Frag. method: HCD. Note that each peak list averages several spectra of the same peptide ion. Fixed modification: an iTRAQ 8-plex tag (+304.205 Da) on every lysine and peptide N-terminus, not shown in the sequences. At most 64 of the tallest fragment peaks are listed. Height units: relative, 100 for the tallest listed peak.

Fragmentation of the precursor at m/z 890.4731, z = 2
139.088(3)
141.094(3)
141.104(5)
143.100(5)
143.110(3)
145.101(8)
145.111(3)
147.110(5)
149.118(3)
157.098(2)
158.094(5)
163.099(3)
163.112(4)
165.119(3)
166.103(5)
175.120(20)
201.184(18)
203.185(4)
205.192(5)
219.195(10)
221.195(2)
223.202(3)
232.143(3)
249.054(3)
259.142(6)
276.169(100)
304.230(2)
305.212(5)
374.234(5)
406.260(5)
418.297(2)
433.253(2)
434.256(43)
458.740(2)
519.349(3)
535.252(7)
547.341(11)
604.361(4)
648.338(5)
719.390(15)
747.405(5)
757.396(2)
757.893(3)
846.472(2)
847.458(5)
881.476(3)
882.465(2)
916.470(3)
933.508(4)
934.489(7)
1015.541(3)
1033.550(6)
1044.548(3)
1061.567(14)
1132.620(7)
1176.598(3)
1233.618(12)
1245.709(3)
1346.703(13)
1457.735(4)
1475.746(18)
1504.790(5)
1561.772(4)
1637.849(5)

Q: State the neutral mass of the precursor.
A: Mass (neutral) 1778.932 Da, computed as (m/z − 1.00728) × 2.

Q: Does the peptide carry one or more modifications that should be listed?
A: No.

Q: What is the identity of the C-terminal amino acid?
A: Arginine, i.e. R.

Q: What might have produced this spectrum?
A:
1. ELGDQSVVISGDTR (firm, 99%)

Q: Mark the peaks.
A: 175.120 = y(1); 276.169 = y(2); 535.252 = y(5); 648.338 = y(6); 747.405 = y(7); 846.472 = y(8); 933.508 = y(9); 1061.567 = y(10); 1176.598 = y(11); 1233.618 = y(12); 1346.703 = y(13); 434.256 = b(1); 547.341 = b(2); 604.361 = b(3); 719.390 = b(4); 847.458 = b(5); 934.489 = b(6); 1033.550 = b(7); 1132.620 = b(8); 1245.709 = b(9); 1504.790 = b(12); 158.094 = y(1)-NH3; 259.142 = y(2)-NH3; 458.740 = y(9)-NH3^2; 1044.548 = y(10)-NH3; 916.470 = b(6)-H2O; 1015.541 = b(7)-H2O; 406.260 = a(1); 519.349 = a(2); 881.476 = precursor-H2O^2; 305.212 = intact tag

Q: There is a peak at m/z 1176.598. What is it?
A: The ion y(11) accounts for m/z 1176.598: the last 11 residues (DQSVVISGDTR), charge 1+.

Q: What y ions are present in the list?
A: y1, y2, y5, y6, y7, y8, y9, y10, y11, y12 and y13.

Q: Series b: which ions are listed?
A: b1, b2, b3, b4, b5, b6, b7, b8, b9 and b12.